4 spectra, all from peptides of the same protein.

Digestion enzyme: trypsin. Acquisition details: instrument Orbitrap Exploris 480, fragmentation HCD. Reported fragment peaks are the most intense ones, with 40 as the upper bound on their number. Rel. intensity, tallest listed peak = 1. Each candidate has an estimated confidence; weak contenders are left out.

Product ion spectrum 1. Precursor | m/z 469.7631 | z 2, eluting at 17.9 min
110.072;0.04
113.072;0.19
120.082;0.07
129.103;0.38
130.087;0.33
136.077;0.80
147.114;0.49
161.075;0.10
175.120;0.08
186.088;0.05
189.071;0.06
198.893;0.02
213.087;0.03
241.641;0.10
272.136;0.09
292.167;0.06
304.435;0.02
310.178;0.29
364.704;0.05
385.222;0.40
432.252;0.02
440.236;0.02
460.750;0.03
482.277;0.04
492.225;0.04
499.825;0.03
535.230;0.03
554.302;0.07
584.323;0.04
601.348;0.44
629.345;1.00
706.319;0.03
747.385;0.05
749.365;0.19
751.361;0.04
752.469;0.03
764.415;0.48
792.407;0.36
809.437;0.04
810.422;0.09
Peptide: RDLPFYK 95%
Marked peaks: imm(F) 120.082, y1-H2O 129.103, y1-NH3 130.087, imm(Y) 136.077, y1 147.114, b4 2+ 241.641, b2 272.136, y2-H2O 292.167, y2 310.178, b3 385.222, b4 482.277, y4 554.302, a5 601.348, b5 629.345, a6 764.415, b6 792.407

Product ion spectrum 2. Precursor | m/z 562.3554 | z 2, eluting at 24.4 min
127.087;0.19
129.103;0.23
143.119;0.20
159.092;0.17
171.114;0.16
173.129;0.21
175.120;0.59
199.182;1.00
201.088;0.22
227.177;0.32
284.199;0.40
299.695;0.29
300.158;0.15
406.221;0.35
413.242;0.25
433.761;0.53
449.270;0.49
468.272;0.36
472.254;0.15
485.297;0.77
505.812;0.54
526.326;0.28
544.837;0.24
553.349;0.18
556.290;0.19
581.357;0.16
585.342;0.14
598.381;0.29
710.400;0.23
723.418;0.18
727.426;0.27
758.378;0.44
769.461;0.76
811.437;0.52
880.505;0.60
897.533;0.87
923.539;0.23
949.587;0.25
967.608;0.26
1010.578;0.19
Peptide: LIGLEIPGRR 99%
Marked peaks: int IG-CO 143.119, int IG 171.114, y1 175.120, a2 199.182, b2 227.177, b3 284.199, y5 2+ 299.695, int GLE 300.158, int IGLE 413.242, y8 2+ 449.270, y4-NH3 468.272, y4 485.297, y9 2+ 505.812, b5 526.326, prec-H2O 2+ 553.349, y5-NH3 581.357, y5 598.381, y6-NH3 710.400, y6 727.426, y8-NH3 880.505, y8 897.533, b9 949.587

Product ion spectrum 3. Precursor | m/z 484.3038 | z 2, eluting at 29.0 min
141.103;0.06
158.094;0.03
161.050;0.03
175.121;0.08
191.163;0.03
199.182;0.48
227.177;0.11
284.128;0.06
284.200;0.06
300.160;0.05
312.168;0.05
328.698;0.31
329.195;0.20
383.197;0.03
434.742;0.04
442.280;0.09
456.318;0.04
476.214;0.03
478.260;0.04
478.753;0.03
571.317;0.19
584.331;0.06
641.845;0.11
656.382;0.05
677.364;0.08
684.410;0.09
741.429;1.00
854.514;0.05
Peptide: LIGLEIPGR 99%
Marked peaks: y1-NH3 158.094, y1 175.121, a2 199.182, b2 227.177, b3 284.200, int GLE 300.160, y3-NH3 312.168, y3 329.195, y4 442.280, y5 571.317, y6 684.410, y7 741.429, y8 854.514

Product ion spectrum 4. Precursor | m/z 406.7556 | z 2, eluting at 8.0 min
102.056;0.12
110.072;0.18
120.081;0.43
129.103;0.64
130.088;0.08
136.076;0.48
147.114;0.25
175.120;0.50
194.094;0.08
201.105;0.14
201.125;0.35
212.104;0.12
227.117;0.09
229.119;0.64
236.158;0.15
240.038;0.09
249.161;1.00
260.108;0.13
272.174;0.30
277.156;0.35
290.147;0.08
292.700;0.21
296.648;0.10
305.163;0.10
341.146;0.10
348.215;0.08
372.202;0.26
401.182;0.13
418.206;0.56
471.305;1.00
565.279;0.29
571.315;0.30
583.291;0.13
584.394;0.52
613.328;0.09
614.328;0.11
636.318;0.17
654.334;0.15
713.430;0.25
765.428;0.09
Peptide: VELPAKR 90%
Marked peaks: imm(E) 102.056, y1 175.120, a2 201.125, b2 229.119, y4 2+ 236.158, y5 2+ 292.700, y6-H2O 2+ 348.215, y4 471.305, y5 584.394, y6 713.430
Likely co-fragmented peptide: SRQPNAFQDR (3+, m/z 406.87): y2 290.147, b3 372.202, y3 418.206, y4 565.279, b6 654.334

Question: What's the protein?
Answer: aminomethyltransferase (gcvT, A0A4P6HPX5, Solidesulfovibrio carbinolicus).

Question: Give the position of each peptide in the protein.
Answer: LIGLEIPGR (276-284), LIGLEIPGRR (276-285), VELPAKR (339-345), RDLPFYK (346-352).

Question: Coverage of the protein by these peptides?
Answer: The coverage comes to 24 of 362 residues, or 7%.